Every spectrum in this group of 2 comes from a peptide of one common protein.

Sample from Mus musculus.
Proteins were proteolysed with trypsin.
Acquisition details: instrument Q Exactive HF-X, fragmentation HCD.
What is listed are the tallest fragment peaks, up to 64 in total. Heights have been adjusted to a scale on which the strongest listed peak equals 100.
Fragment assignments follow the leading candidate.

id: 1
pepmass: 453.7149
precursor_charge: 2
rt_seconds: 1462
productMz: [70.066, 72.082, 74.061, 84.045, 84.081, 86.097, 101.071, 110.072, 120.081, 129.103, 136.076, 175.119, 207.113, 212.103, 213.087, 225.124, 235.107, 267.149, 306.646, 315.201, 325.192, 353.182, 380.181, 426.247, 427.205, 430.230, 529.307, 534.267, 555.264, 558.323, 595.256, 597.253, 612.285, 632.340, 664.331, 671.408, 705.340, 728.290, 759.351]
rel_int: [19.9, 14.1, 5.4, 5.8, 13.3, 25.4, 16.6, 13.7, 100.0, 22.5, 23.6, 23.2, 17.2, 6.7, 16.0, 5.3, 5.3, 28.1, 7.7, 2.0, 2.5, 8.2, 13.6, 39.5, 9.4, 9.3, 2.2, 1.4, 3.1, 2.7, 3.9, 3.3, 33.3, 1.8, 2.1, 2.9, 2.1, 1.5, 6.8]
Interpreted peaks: 84.045: immonium Q-NH3, 101.071: immonium Q, 110.072: immonium H, 120.081: immonium F, 175.119: y1, 267.149: a2, 306.646: y5++, 380.181: y6++, 427.205: y3, 555.264: y4, 595.256: y5-NH3, 612.285: y5, 759.351: y6
Candidates, best first:
- FFGQHDR - confident, 99%

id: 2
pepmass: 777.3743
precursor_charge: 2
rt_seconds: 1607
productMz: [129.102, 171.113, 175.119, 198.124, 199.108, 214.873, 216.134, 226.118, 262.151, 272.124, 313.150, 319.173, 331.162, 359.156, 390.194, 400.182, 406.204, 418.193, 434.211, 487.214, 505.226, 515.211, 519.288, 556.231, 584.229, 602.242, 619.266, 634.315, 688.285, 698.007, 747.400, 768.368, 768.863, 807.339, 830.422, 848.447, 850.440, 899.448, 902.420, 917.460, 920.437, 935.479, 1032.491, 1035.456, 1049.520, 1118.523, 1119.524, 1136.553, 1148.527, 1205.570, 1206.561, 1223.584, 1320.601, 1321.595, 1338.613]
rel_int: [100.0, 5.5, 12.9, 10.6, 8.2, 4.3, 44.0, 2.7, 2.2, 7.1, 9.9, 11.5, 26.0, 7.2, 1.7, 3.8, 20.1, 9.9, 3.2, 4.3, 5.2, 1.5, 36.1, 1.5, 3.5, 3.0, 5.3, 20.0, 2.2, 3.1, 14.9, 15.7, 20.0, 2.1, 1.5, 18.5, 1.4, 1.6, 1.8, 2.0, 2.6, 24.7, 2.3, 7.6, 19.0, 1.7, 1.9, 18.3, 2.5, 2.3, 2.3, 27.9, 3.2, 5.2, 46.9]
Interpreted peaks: 175.119: y1, 198.124: b2-H2O, 199.108: b2-NH3, 216.134: b2, 262.151: y2, 313.150: b3-H2O, 319.173: y3, 331.162: b3, 400.182: b4-H2O, 406.204: y4, 418.193: b4, 487.214: b5-H2O, 505.226: b5, 519.288: y5, 602.242: b6-NH3, 619.266: b6, 634.315: y6, 688.285: b7-H2O, 747.400: y7, 768.368: parent-H2O++, 768.863: parent-NH3++, 848.447: y8, 902.420: b9-H2O, 917.460: y9-H2O, 920.437: b9, 935.479: y9, 1032.491: y10-NH3, 1035.456: b10, 1049.520: y10, 1119.524: y11-NH3, 1136.553: y11, 1205.570: y12-H2O, 1206.561: y12-NH3, 1223.584: y12, 1320.601: y13-H2O, 1321.595: y13-NH3, 1338.613: y13
Candidates, best first:
- SKDSSNSTLDLSGSR - confident, 99%

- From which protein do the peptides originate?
  Protein kinase C binding protein 1 (Zmynd8, Q80Y82).

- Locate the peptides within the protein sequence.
  FFGQHDR (331-337), SKDSSNSTLDLSGSR (1150-1164).

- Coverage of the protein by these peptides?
  That is 22 of 1255 residues, so 2%.